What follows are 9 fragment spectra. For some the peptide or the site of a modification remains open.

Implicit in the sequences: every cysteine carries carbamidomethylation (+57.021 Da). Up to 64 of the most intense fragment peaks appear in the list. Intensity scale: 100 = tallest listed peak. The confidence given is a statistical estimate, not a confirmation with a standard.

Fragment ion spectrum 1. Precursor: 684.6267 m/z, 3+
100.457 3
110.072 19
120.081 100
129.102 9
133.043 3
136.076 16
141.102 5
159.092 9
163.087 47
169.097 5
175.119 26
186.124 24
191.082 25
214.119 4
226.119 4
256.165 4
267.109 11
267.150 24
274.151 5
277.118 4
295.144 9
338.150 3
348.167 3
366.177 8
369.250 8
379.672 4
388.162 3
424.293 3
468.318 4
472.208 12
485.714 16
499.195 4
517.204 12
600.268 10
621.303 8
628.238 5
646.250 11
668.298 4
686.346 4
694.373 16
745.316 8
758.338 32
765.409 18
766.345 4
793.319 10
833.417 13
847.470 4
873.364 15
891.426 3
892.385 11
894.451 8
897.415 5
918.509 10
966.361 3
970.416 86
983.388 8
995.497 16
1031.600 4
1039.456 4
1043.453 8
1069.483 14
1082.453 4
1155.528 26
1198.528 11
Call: (carb)-FFESYHEVPDGTQCHR
Certainty: 0.85
Modified residues: carbamylation on the N-terminus
Calculated mass: 2050.8592 Da
Source protein: NADH dehydrogenase [ubiquinone] 1 alpha subcomplex subunit 11 (Ndufa11, Q9D8B4)
Fragment matches:
110.072,immonium H
120.081,immonium F
133.043,immonium C(cam)
136.076,immonium Y
163.087,a1
175.119,y1
191.082,b1
267.109,internal HE
277.118,internal FE
338.150,b2
348.167,internal HEV-H2O
366.177,internal HEV
379.672,y6++
388.162,internal SYH
472.208,y3
485.714,y8++
517.204,internal ESYH
600.268,y4
668.298,y11++
758.338,y6
873.364,y7
970.416,y8
983.388,b7
1069.483,y9
1082.453,b8
1198.528,y10

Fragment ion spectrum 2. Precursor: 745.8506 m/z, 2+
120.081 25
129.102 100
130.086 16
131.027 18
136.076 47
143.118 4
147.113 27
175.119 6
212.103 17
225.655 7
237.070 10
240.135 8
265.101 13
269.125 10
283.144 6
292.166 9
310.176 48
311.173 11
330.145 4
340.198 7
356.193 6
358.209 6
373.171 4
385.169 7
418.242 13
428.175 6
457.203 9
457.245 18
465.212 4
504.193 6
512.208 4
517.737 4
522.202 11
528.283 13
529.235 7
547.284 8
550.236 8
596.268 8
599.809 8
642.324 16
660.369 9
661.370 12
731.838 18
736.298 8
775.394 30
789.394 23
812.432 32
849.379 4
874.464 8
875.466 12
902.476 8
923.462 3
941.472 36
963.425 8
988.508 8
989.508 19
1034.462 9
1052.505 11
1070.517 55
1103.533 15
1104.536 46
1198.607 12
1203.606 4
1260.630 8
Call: no confident match

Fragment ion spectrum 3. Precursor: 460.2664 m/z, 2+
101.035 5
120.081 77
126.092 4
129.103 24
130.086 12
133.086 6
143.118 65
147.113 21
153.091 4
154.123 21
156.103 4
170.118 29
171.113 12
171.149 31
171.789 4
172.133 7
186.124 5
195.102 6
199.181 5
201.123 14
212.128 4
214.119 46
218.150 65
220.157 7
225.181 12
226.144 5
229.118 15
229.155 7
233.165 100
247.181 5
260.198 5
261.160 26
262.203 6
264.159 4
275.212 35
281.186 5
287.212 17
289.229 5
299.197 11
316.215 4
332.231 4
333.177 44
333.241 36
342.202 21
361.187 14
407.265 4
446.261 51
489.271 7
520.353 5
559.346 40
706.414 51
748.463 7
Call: (carb)-GLFIIDAK
Certainty: 0.85
Modified residues: carbamylation on the N-terminus
Calculated mass: 918.5175 Da
Source protein: Peroxiredoxin-2 (Prdx2, Q61171)
Fragment matches:
101.035,b1
120.081,immonium F
129.103,y1-H2O
130.086,y1-NH3
147.113,y1
186.124,a2
201.123,y2-NH3
214.119,b2
218.150,y2
229.118,internal ID
233.165,internal LF-CO
261.160,internal LF
333.177,y3
342.202,internal IID
361.187,b3
446.261,y4
489.271,internal FIID
559.346,y5
706.414,y6

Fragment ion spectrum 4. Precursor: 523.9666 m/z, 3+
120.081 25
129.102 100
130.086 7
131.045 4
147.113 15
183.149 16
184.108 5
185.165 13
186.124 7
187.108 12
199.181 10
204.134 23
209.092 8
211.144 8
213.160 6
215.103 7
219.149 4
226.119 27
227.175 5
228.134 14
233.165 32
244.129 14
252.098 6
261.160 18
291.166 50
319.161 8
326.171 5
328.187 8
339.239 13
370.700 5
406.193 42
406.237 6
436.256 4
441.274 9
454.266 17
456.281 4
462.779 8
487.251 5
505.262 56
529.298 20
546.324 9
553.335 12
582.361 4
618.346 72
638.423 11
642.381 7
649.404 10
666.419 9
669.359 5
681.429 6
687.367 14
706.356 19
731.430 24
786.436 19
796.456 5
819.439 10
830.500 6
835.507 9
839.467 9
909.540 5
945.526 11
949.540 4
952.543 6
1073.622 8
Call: DKPLK(carb)DVIIVDSGK
Certainty: 0.50
Runners-up: (carb)-DKPLKDVIIVDSGK (confidence 0.10)
Localization is not certain.
Fragment matches (first sequence):
129.102,y1-H2O
130.086,y1-NH3
147.113,y1
183.149,internal PL-CO
185.165,internal VI-CO
186.124,y2-H2O
187.108,y2-NH3
199.181,internal II-CO
204.134,y2
211.144,internal PL
213.160,internal VI
215.103,internal DV
226.119,b2-H2O
227.175,internal II
244.129,b2
291.166,y3
328.187,internal DVI
339.239,internal KPL
370.700,b6++
406.193,y4
436.256,b4-H2O
441.274,internal DVII
454.266,b4
487.251,y5-H2O
505.262,y5
618.346,y6
731.430,y7
830.500,y8
839.467,b7
945.526,y9
952.543,b8

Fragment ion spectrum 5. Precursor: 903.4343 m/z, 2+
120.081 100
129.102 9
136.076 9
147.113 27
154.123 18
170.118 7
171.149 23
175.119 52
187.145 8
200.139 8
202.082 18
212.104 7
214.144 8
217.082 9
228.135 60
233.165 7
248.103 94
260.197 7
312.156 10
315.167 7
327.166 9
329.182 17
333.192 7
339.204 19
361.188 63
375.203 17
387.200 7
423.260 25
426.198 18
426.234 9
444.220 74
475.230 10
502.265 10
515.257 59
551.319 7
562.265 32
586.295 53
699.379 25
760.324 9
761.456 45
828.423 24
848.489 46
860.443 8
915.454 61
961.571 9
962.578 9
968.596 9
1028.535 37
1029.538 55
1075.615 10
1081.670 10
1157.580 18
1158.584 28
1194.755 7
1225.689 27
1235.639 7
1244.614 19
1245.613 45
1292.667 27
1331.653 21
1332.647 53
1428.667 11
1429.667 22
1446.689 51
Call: (carb)-GFLNSSELSELAAGPDR
Certainty: 0.90
Modified residues: carbamylation on the N-terminus
Calculated mass: 1804.8592 Da
Source protein: Elongation factor Ts, mitochondrial (Tsfm, Q9CZR8)
Fragment matches:
120.081,immonium F
175.119,y1
200.139,internal LN-CO
202.082,internal NS
217.082,internal SE
228.135,internal LN
248.103,b2
315.167,internal LNS
333.192,a3
361.188,b3
375.203,internal FLN
387.200,y3
444.220,y4
475.230,b4
515.257,y5
562.265,b5
586.295,y6
699.379,y7
760.324,b7-H2O
828.423,y8
915.454,y9
1028.535,y10
1157.580,y11
1244.614,y12
1331.653,y13
1428.667,y14-NH3

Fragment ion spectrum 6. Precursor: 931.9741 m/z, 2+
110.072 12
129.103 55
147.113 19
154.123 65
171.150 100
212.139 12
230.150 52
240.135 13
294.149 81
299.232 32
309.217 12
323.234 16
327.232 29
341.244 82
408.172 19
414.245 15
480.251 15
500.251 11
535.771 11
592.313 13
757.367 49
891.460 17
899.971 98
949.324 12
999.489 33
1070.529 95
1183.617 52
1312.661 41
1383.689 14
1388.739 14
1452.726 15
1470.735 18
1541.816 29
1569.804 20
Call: (carb)-TIRPMDIEAIEASVM(ox)K
Certainty: 0.55
Fragment matches:
129.103,y1-H2O
147.113,y1
230.150,a2
240.135,b2-H2O
294.149,y2
414.245,b3
480.251,y4
500.251,b8++
535.771,b9++
592.313,b10++
757.367,b6
899.971,precursor-CH4SO++
999.489,b8
1070.529,b9
1183.617,b10
1312.661,b11
1383.689,b12
1452.726,b13-H2O
1470.735,b13
1569.804,b14

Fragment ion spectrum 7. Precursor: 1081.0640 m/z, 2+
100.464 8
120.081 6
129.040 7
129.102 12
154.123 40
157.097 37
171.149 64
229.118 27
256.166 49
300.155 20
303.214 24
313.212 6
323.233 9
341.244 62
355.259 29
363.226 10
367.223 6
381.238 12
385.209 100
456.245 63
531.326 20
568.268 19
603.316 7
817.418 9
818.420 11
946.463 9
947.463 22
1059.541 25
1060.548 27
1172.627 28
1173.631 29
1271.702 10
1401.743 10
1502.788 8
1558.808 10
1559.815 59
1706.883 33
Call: (carb)-IVEAFGTEVLLENGDIDRK
Certainty: 0.90
Modified residues: carbamylation on the N-terminus
Calculated mass: 2160.1063 Da
Source protein: Dephospho-CoA kinase domain-containing protein (Dcakd, Q8BHC4)
Fragment matches:
120.081,immonium F
129.102,a1
157.097,b1
229.118,internal VE
256.166,b2
300.155,internal VEA
303.214,y2
385.209,b3
456.245,b4
531.326,y4
603.316,b5
817.418,y7
946.463,y8
1059.541,y9
1060.548,y9 isotope
1172.627,y10
1173.631,y10 isotope
1271.702,y11
1558.808,y14

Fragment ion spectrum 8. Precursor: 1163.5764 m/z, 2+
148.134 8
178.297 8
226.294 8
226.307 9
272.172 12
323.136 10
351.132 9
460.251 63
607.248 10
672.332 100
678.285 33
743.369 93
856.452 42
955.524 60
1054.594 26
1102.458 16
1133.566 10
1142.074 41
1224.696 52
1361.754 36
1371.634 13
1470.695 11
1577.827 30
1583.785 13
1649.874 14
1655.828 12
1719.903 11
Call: (carb)-SGYQQAASEHGLVVIAPDTSPR
Certainty: 0.50
Fragment matches:
272.172,y2
323.136,a3
351.132,b3
460.251,y4
607.248,b5
672.332,y6
678.285,b6
743.369,y7
856.452,y8
955.524,y9
1054.594,y10
1102.458,b10
1224.696,y12
1361.754,y13
1371.634,b13
1470.695,b14
1577.827,y15
1583.785,b15
1719.903,y17

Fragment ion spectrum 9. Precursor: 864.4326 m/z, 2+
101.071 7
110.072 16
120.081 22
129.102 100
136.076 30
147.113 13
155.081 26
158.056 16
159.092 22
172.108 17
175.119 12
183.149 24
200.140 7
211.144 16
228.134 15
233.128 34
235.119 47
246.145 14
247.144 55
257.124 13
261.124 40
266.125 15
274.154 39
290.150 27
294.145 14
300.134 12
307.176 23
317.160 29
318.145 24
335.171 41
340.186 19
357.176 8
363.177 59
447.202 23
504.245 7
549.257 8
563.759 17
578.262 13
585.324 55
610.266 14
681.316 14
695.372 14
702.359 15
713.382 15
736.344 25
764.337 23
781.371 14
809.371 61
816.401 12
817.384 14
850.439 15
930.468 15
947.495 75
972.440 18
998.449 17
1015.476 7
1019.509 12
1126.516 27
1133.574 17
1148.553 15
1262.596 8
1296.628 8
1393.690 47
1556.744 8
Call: (carb)-KYPYWPHQPIENL
Certainty: 0.90
Modified residues: carbamylation on the N-terminus
Calculated mass: 1726.8467 Da
Source protein: ATP synthase peripheral stalk subunit d, mitochondrial (Atp5pd, Q9DCX2)
Fragment matches:
101.071,immonium Q
110.072,immonium H
136.076,immonium Y
159.092,immonium W
172.108,b1
183.149,internal PI-CO
211.144,internal PI
228.134,y2-H2O
233.128,internal YP-CO
235.119,internal PH
246.145,y2
261.124,internal YP
266.125,internal HQ
307.176,a2
317.160,b2-H2O
318.145,b2-NH3
335.171,b2
340.186,internal PIE
357.176,y3-H2O
363.177,internal PHQ
447.202,internal PYW
549.257,internal WPHQ
563.759,b8-NH3++
578.262,b4-NH3
585.324,y5
610.266,internal YPYW
681.316,internal PYWPH
695.372,y6-H2O
702.359,internal PHQPIE
713.382,y6
764.337,b5-NH3
781.371,b5
809.371,internal PYWPHQ
850.439,y7
930.468,y8-NH3
947.495,y8
998.449,b7-NH3
1015.476,b7
1126.516,b8-NH3
1133.574,y9
1296.628,y10
1393.690,y11
1556.744,y12

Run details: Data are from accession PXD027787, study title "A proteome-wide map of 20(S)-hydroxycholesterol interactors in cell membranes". Origin (species): Mus musculus. Sample details: strain: NIH3T3; material: cell lysate; extract: biotinylated 20(S)-hydroxycholesterol probe pulldown. Enzyme used for proteolysis: trypsin. The data were collected using HCD fragmentation.